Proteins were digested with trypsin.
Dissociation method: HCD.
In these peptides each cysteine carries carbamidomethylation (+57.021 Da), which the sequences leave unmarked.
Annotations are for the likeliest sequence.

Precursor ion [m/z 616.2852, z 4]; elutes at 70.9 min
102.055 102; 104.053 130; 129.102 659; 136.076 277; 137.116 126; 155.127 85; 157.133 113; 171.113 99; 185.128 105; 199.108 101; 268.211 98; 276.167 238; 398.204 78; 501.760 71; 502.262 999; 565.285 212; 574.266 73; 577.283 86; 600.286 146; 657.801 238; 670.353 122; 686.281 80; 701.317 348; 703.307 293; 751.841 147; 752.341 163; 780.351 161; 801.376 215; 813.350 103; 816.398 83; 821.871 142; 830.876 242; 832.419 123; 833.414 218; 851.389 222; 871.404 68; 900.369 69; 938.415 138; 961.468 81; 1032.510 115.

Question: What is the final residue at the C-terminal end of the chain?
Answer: R, arginine.

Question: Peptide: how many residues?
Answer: 22 amino acid residues.

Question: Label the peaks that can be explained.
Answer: 502.26 [y_4+], 701.32 [y_12++], 703.31 [b_6+], 136.08 [immonium Y], 830.88 [y_15++], 276.17 [y_2+], 657.80 [y_11++], 851.39 [y_7+], 752.34 [y_13++ iso1], 780.35 [y_6+], 751.84 [y_13++], 600.29 [y_10++], 821.87 [y_15-H2O++], 104.05 [immonium M], 102.06 [immonium E], 961.47 [y_8-H2O+], 686.28 [b_6-NH3+], 574.27 [b_5+], 871.40 [y_16-H2O++]

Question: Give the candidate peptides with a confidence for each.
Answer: MKENAEVGTTSN(deam)GYKAYDPETR - 98%

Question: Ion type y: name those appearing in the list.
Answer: y2, y4, y6, y7, y10, y11, y12, y13 and y15.

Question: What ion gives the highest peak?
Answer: The identity of the m/z 502.262 peak is y_4+: the last 4 residues (PETR), charge 1+.